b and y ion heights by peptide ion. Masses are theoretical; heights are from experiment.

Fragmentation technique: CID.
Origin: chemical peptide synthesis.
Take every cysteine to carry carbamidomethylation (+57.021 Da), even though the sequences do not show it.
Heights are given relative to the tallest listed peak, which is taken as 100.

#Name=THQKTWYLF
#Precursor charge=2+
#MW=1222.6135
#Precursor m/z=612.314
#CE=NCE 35
(239.114, 20) [b2]
(248.137, 1) [b4^2+]
(279.170, 8) [y2]
(367.172, 6) [b3]
(391.701, 2) [b6^2+]
(429.231, 3) [y6^2+]
(442.234, 12) [y3]
(473.233, 10) [b7^2+]
(493.261, 2) [y7^2+]
(495.267, 4) [b4]
(529.775, 100) [b8^2+]
(561.790, 8) [y8^2+]
(596.315, 4) [b5]
(628.313, 1) [y4]
(729.361, 1) [y5]
(782.394, 6) [b6]
(857.456, 7) [y6]
(945.458, 14) [b7]
(985.514, 23) [y7]
(1058.542, 5) [b8]
(1122.573, 1) [y8]
//

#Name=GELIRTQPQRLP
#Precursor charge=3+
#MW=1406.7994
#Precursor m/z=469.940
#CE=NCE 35
(187.071, 17) [b2]
(229.155, 9) [y2]
(257.161, 1) [y4^2+]
(285.174, 3) [b5^2+]
(300.155, 13) [b3]
(305.687, 28) [y5^2+]
(385.256, 4) [y3]
(399.727, 44) [b7^2+]
(413.239, 14) [b4]
(420.240, 6) [y7^2+]
(448.253, 14) [b8^2+]
(498.291, 14) [y8^2+]
(512.283, 1) [b9^2+]
(513.314, 1) [y4]
(554.833, 64) [y9^2+]
(569.341, 4) [b5]
(590.333, 2) [b10^2+]
(610.367, 40) [y5]
(611.375, 100) [y10^2+]
(646.875, 8) [b11^2+]
(670.388, 1) [b6]
(738.426, 2) [y6]
(798.447, 7) [b7]
(839.473, 1) [y7]
//

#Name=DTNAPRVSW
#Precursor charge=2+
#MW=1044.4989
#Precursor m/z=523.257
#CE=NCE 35
(205.097, 9) [y1]
(217.082, 6) [b2]
(274.153, 1) [y4^2+]
(292.129, 9) [y2]
(322.679, 1) [y5^2+]
(331.125, 12) [b3]
(358.198, 1) [y6^2+]
(377.696, 1) [b7^2+]
(391.198, 2) [y3]
(402.162, 54) [b4]
(415.219, 16) [y7^2+]
(421.212, 1) [b8^2+]
(465.743, 2) [y8^2+]
(499.215, 1) [b5]
(547.299, 2) [y4]
(644.352, 100) [y5]
(655.316, 3) [b6]
(715.389, 16) [y6]
(754.384, 9) [b7]
(829.432, 18) [y7]
(841.416, 16) [b8]
(930.479, 1) [y8]
//

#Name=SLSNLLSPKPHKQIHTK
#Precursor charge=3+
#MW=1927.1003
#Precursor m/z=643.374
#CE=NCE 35
(193.113, 1) [y3^2+]
(201.123, 3) [b2]
(248.160, 1) [y2]
(288.155, 1) [b3]
(313.685, 2) [y5^2+]
(377.732, 1) [y6^2+]
(385.219, 5) [y3]
(402.198, 2) [b4]
(446.262, 2) [y7^2+]
(494.788, 6) [y8^2+]
(498.303, 9) [y4]
(515.282, 17) [b5]
(558.835, 13) [y9^2+]
(587.833, 8) [b11^2+]
(607.362, 100) [y10^2+]
(626.362, 23) [y5]
(628.366, 18) [b6]
(650.878, 16) [y11^2+]
(651.880, 3) [b12^2+]
(707.420, 83) [y12^2+]
(715.398, 3) [b7]
(754.457, 5) [y6]
(772.451, 2) [b14^2+]
(812.451, 3) [b8]
(820.983, 24) [y14^2+]
(840.981, 6) [b15^2+]
(891.505, 7) [b16^2+]
(891.516, 7) [y7]
(921.041, 1) [y16^2+]
(940.546, 1) [b9]
(988.569, 6) [y8]
(1116.664, 1) [y9]
(1174.658, 1) [b11]
(1213.716, 1) [y10]
(1300.748, 1) [y11]
(1302.753, 1) [b12]
//

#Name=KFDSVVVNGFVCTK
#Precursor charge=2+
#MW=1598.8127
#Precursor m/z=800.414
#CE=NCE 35
(248.160, 3) [y2]
(276.171, 4) [b2]
(388.221, 1) [b7^2+]
(391.198, 15) [b3]
(408.191, 20) [y3]
(413.200, 1) [y7^2+]
(445.243, 1) [b8^2+]
(478.230, 4) [b4]
(507.260, 15) [y4]
(512.268, 1) [y9^2+]
(547.287, 1) [b10^2+]
(577.298, 23) [b5]
(605.318, 1) [y11^2+]
(654.328, 8) [y5]
(662.832, 2) [y12^2+]
(676.366, 31) [b6]
(711.349, 30) [y6]
(727.361, 4) [b13^2+]
(736.366, 8) [y13^2+]
(775.435, 33) [b7]
(825.392, 60) [y7]
(889.478, 11) [b8]
(924.461, 77) [y8]
(946.499, 5) [b9]
(1023.529, 100) [y9]
(1093.568, 14) [b10]
(1122.598, 17) [y10]
(1192.636, 24) [b11]
(1209.630, 36) [y11]
(1324.657, 28) [y12]
(1352.667, 8) [b12]
(1453.714, 6) [b13]
(1471.725, 25) [y13]
//

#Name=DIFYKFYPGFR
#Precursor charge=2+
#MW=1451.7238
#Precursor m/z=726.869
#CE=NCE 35
(229.118, 5) [b2]
(320.166, 1) [y5^2+]
(322.187, 1) [y2]
(334.176, 1) [b5^2+]
(376.187, 19) [b3]
(379.209, 2) [y3]
(393.700, 1) [y6^2+]
(457.748, 9) [y7^2+]
(476.262, 33) [y4]
(489.242, 1) [b7^2+]
(539.250, 22) [b4]
(539.279, 22) [y8^2+]
(639.325, 43) [y5]
(667.345, 3) [b5]
(669.356, 32) [y10^2+]
(786.393, 100) [y6]
(814.413, 15) [b6]
(914.488, 43) [y7]
(977.477, 12) [b7]
(1074.530, 1) [b8]
(1077.552, 20) [y8]
(1131.551, 1) [b9]
(1224.620, 6) [y9]
(1278.619, 2) [b10]
//

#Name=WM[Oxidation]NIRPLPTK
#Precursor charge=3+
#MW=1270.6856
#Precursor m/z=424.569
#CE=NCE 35
(147.113, 4) [y1]
(173.110, 1) [y3^2+]
(248.160, 1) [y2]
(278.179, 1) [y5^2+]
(334.122, 4) [b2]
(345.213, 5) [y3]
(356.229, 6) [y6^2+]
(359.179, 12) [b5^2+]
(407.705, 1) [b6^2+]
(412.771, 46) [y7^2+]
(448.165, 1) [b3]
(458.297, 1) [y4]
(464.247, 3) [b7^2+]
(469.793, 48) [y8^2+]
(512.773, 3) [b8^2+]
(543.310, 100) [y9^2+]
(555.350, 16) [y5]
(561.249, 2) [b4]
(563.297, 20) [b9^2+]
(711.451, 1) [y6]
(717.350, 1) [b5]
(814.403, 1) [b6]
(824.535, 1) [y7]
(927.487, 1) [b7]
(1125.587, 1) [b9]
//

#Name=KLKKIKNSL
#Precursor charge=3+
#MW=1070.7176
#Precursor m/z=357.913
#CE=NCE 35
(132.102, 11) [y1]
(185.644, 1) [b3^2+]
(219.134, 5) [y2]
(242.186, 10) [b2]
(249.692, 9) [b4^2+]
(287.682, 9) [y5^2+]
(306.234, 3) [b5^2+]
(333.177, 1) [y3]
(351.729, 14) [y6^2+]
(370.281, 9) [b3]
(415.777, 16) [y7^2+]
(427.303, 6) [b7^2+]
(461.272, 12) [y4]
(470.819, 100) [b8^2+]
(472.319, 90) [y8^2+]
(498.376, 3) [b4]
(574.356, 13) [y5]
(611.460, 1) [b5]
(702.451, 4) [y6]
(830.546, 1) [y7]
//

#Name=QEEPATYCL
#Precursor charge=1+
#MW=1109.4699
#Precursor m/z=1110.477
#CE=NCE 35
(387.151, 3) [b3]
(455.196, 4) [y3]
(484.204, 1) [b4]
(555.241, 3) [b5]
(556.244, 5) [y4]
(627.281, 1) [y5]
(656.289, 6) [b6]
(724.333, 100) [y6]
(819.352, 42) [b7]
(853.376, 16) [y7]
(979.383, 21) [b8]
(982.419, 1) [y8]
//

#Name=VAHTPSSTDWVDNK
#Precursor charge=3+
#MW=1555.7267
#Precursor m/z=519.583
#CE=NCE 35
(147.113, 1) [y1]
(171.113, 2) [b2]
(205.113, 1) [b4^2+]
(238.129, 2) [y4^2+]
(253.640, 2) [b5^2+]
(261.156, 26) [y2]
(297.156, 8) [b6^2+]
(308.172, 4) [b3]
(331.169, 34) [y5^2+]
(340.672, 10) [b7^2+]
(376.183, 35) [y3]
(388.682, 16) [y6^2+]
(391.196, 24) [b8^2+]
(409.219, 15) [b4]
(439.206, 72) [y7^2+]
(448.709, 100) [b9^2+]
(475.251, 79) [y4]
(482.722, 26) [y8^2+]
(526.238, 4) [y9^2+]
(541.749, 43) [b10^2+]
(591.283, 30) [b11^2+]
(593.304, 14) [b6]
(625.288, 9) [y11^2+]
(648.796, 26) [b12^2+]
(661.330, 68) [y5]
(680.336, 25) [b7]
(693.818, 14) [y12^2+]
(729.336, 8) [y13^2+]
(776.357, 49) [y6]
(781.384, 12) [b8]
(877.405, 13) [y7]
(896.411, 20) [b9]
(964.437, 2) [y8]
(1051.469, 1) [y9]
(1082.490, 2) [b10]
//

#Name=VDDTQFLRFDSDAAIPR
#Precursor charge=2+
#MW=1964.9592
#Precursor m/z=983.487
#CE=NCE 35
(272.172, 1) [y2]
(330.130, 1) [b3]
(385.256, 1) [y3]
(431.177, 1) [b4]
(456.293, 1) [y4]
(488.248, 1) [b8^2+]
(527.330, 58) [y5]
(559.236, 1) [b5]
(561.783, 1) [b9^2+]
(574.296, 1) [y10^2+]
(619.296, 1) [b10^2+]
(642.357, 1) [y6]
(704.373, 2) [y12^2+]
(706.304, 1) [b6]
(720.326, 1) [b12^2+]
(729.389, 32) [y7]
(755.844, 1) [b13^2+]
(768.402, 2) [y13^2+]
(791.363, 1) [b14^2+]
(818.926, 100) [y14^2+]
(819.388, 100) [b7]
(844.416, 4) [y8]
(876.439, 96) [y15^2+]
(896.431, 1) [b16^2+]
(975.489, 2) [b8]
(991.484, 4) [y9]
(1122.558, 1) [b9]
(1147.585, 1) [y10]
(1237.585, 26) [b10]
(1260.670, 1) [y11]
(1324.617, 1) [b11]
(1407.738, 1) [y12]
(1439.644, 40) [b12]
(1510.681, 1) [b13]
(1581.718, 3) [b14]
(1636.844, 1) [y14]
(1694.802, 6) [b15]
(1791.855, 1) [b16]
//

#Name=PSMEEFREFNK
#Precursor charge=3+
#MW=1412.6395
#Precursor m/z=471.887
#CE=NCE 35
(147.113, 2) [y1]
(185.092, 6) [b2]
(261.156, 2) [y2]
(269.137, 1) [y4^2+]
(316.133, 2) [b3]
(347.188, 1) [y5^2+]
(408.224, 4) [y3]
(420.722, 55) [y6^2+]
(439.197, 3) [b7^2+]
(445.175, 5) [b4]
(485.243, 6) [y7^2+]
(503.719, 5) [b8^2+]
(537.267, 1) [y4]
(549.764, 11) [y8^2+]
(574.218, 13) [b5]
(577.253, 3) [b9^2+]
(615.285, 73) [y9^2+]
(658.801, 100) [y10^2+]
(693.368, 1) [y5]
(721.286, 1) [b6]
(840.436, 1) [y6]
(877.387, 1) [b7]
(969.479, 2) [y7]
(1006.430, 1) [b8]
(1098.521, 1) [y8]
(1153.498, 1) [b9]
//

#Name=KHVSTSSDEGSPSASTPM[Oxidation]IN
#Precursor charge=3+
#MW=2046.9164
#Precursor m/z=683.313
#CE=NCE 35
(246.145, 2) [y2]
(266.161, 1) [b2]
(277.158, 1) [b5^2+]
(320.674, 1) [b6^2+]
(364.190, 1) [b7^2+]
(365.230, 1) [b3]
(393.180, 1) [y3]
(421.704, 1) [b8^2+]
(452.262, 1) [b4]
(486.225, 2) [b9^2+]
(490.233, 10) [y4]
(514.736, 2) [b10^2+]
(558.252, 12) [b11^2+]
(591.281, 2) [y5]
(606.778, 1) [b12^2+]
(650.294, 2) [b13^2+]
(685.813, 1) [b14^2+]
(727.373, 1) [b7]
(729.329, 6) [b15^2+]
(749.350, 1) [y7]
(779.853, 27) [b16^2+]
(828.379, 1) [b17^2+]
(836.382, 1) [y8]
(842.400, 1) [b8]
(901.897, 40) [b18^2+]
(933.435, 7) [y9]
(958.439, 100) [b19^2+]
(960.418, 2) [y19^2+]
(971.443, 1) [b9]
(1020.467, 1) [y10]
(1028.464, 1) [b10]
(1077.488, 1) [y11]
(1115.496, 4) [b11]
(1206.531, 1) [y12]
(1212.549, 1) [b12]
(1299.581, 1) [b13]
(1321.558, 1) [y13]
(1370.618, 1) [b14]
(1408.590, 1) [y14]
(1457.650, 1) [b15]
(1558.698, 1) [b16]
//